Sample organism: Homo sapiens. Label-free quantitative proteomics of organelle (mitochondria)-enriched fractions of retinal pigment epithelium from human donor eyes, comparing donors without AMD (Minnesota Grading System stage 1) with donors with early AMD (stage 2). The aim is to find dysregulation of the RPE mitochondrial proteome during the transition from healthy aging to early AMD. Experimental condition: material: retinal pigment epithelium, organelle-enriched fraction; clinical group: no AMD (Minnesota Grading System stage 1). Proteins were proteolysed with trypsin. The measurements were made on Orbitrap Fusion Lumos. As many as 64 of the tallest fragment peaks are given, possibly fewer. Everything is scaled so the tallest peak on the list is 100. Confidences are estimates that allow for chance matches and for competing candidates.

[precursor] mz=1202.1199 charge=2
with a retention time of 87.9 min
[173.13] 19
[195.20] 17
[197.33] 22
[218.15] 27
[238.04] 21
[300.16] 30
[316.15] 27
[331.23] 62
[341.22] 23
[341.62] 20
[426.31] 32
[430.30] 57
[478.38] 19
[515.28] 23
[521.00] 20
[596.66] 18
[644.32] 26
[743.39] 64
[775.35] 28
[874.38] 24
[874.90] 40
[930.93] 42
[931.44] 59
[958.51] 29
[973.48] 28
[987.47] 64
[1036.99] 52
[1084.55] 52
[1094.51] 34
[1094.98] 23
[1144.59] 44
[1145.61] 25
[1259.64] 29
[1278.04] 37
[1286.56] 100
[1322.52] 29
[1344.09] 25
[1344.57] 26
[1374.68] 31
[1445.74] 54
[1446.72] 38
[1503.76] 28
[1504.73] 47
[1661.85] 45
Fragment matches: b7 = 743.39, b18++ = 987.47, y3 = 331.23, b17++ M+1 = 931.44, y4 = 430.30, y13 = 1445.74, b20-H2O++ = 1084.55, b10 = 1144.59, b17++ = 930.93, b12 = 1374.68, int(LDA) = 300.16, b11 = 1259.64, b9 = 958.51, y2 = 218.15, int(EVS) = 316.15, b6 = 644.32, b16++ = 874.38, b5 = 515.28
Possible identities:
1) SKLDAEVSKWDDSGNDIIVLAK: 99%
Mods: none
Elemental formula: C105H171N27O37
Error: -3.2 ppm
Intensity explained: 48%
Backbone bonds with an ion: 12 of 21
Residues the ladder does not order: S1-A5, S8-K9, S13-D16, A21-K22